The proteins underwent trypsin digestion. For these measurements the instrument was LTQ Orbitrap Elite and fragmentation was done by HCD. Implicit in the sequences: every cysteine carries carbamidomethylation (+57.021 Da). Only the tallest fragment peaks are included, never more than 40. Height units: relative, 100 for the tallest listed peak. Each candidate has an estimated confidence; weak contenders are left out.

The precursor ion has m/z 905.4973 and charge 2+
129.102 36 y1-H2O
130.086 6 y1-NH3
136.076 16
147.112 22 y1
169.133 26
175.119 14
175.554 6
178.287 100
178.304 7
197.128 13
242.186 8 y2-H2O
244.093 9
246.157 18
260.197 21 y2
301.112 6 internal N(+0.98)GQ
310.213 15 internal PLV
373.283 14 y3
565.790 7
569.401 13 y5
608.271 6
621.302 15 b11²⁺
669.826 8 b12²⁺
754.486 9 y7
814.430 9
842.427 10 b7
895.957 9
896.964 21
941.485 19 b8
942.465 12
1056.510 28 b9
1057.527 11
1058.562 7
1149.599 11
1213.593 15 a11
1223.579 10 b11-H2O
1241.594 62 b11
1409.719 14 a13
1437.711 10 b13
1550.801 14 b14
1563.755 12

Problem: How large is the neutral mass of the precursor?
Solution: 1808.980 Da, the result of (m/z minus 1.00728) times 2.

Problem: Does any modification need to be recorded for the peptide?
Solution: Yes. To be listed: deamidation on N9.

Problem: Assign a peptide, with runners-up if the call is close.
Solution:
  RPLVCSEVN(+0.98)GQPVLLK (prob. 98%)

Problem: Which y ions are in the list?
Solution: y1, y2, y3, y5 and y7.